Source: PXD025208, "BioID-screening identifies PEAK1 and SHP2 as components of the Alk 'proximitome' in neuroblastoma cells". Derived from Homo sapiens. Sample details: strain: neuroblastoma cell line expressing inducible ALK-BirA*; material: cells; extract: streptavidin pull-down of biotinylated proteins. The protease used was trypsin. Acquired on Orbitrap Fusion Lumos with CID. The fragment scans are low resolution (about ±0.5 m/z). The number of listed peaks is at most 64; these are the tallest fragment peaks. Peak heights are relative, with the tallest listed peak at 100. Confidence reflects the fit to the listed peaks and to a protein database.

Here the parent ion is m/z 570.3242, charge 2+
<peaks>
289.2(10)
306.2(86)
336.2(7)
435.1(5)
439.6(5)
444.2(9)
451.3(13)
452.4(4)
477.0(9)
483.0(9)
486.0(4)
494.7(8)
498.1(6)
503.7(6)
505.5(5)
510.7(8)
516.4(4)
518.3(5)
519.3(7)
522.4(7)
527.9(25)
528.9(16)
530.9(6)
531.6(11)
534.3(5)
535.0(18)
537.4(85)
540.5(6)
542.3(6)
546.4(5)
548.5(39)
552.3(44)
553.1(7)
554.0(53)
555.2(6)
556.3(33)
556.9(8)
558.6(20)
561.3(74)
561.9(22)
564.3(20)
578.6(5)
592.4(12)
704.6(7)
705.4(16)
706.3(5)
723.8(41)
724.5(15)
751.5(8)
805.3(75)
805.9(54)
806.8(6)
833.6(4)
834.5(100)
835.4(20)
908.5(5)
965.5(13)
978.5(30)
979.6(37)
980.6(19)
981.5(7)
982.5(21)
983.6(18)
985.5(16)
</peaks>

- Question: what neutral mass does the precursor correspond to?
  1138.634 Da, found by subtracting 1.00728 from the m/z and multiplying the difference by 2.

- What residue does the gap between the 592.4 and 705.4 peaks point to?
  Gap: 113.0 | Match: leucine or isoleucine (L/I) | Residue mass: 113.1

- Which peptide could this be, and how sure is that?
  (tmtpro)-STVLEMR - 85%

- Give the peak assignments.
  306.2 y2 +MR | 435.1 y3 +E | 548.5 y4 +L | 592.4 b3 +(tmtpro)-STV | 705.4 b4 +L | 834.5 b5 +E | 965.5 b6 +M | 289.2 y2-17 | 564.3 a3 | 561.3 precursor-18^2 | 706.3 b4 13C | 835.4 b5 13C

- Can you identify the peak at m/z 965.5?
  The ion observed at m/z 965.5 is b6. It represents the first 6 residues (STVLEM), charge 1+.

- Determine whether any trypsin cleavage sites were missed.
  No site was missed.

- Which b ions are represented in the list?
  b3, b4, b5 and b6.